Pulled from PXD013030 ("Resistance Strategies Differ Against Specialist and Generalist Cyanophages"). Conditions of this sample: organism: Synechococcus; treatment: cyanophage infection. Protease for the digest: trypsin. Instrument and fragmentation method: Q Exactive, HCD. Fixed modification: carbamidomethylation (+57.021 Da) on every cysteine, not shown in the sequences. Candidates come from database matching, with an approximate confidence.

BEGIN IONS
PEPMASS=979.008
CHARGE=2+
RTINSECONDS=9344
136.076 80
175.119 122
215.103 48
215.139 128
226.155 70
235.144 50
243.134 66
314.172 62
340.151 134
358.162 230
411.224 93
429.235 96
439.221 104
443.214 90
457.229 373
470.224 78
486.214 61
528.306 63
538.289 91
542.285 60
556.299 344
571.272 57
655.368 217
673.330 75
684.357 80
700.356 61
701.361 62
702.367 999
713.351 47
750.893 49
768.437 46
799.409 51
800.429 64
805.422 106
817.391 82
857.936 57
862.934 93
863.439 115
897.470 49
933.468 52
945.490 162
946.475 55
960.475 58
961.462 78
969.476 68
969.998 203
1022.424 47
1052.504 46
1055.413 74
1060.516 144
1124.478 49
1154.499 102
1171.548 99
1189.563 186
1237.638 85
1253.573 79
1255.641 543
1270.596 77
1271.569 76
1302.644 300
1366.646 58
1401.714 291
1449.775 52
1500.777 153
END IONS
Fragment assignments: 702.367 is y6 | 1255.641 is b11 | 457.229 is b4 | 556.299 is b5 | 1302.644 is y11 | 1401.714 is y12 | 358.162 is b3 | 655.368 is b6 | 969.998 is precursor-H2O(2+) | 1189.563 is y10 | 945.490 is y8 | 1500.777 is y13 | 1060.516 is y9 | 340.151 is b3-H2O | 215.139 is a2 | 863.439 is b15(2+) iso1 | 805.422 is b14(2+) | 439.221 is b4-H2O | 1171.548 is y10-H2O | 429.235 is a4 | 862.934 is b15(2+) | 538.289 is b5-H2O | 1237.638 is b11-H2O | 817.391 is y7 | 684.357 is y6-H2O | 470.224 is internal-DPKE | 226.155 is internal-PK | 243.134 is b2 | 800.429 is y14(2+) | 528.306 is a5 | 701.361 is y12(2+) | 314.172 is internal-DVV | 857.936 is y15(2+) | 571.272 is internal-PKEDT | 750.893 is y13(2+) | 215.103 is internal-DV
Top hit: EIDVVVLEDKDPKEDTL
Est. probability: 0.99
Also possible: n/a
Monoisotopic mass: 1955.9939 Da
Bond coverage: 12 of 16
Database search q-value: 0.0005
Measured neutral mass: 1956.001 Da
Order not shown by the fragments: E1-I2, P12-E14, T16-L17